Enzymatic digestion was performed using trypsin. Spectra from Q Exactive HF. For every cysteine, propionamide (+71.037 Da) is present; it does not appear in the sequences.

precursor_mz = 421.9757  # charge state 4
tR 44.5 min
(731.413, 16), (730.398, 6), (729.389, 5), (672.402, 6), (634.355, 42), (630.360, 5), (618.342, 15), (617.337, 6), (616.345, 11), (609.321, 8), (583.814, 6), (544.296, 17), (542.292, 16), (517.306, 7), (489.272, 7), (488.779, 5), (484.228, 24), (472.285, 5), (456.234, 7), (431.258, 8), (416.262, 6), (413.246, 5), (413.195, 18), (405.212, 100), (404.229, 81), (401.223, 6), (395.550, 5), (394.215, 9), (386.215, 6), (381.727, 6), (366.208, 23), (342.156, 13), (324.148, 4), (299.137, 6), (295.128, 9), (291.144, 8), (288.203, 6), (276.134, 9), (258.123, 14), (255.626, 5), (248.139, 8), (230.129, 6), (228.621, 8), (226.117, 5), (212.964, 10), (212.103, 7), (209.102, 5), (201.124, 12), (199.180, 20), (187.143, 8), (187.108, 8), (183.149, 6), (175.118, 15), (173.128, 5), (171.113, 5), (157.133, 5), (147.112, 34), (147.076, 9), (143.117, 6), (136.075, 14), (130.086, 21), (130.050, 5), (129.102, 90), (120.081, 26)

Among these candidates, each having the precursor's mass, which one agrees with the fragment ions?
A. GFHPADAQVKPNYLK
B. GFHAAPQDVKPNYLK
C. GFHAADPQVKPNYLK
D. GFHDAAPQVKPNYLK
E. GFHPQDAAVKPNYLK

Answer: B
Count the b and y ions that match: 6 for A, 10 for B, 8 for C, 5 for D and 5 for E.

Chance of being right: 99%
Matched peaks: 120.081 imm(F); 129.102 y1-H2O; 130.086 y1-NH3; 136.075 imm(Y); 147.112 y1; 291.144 b6++; 324.148 b3-H2O; 342.156 b3; 381.727 y6++; 401.223 y10+++; 413.195 b4; 431.258 y7++; 456.234 a5; 484.228 b5; 488.779 y8++; 544.296 y9-NH3++; 617.337 y5-NH3; 634.355 y5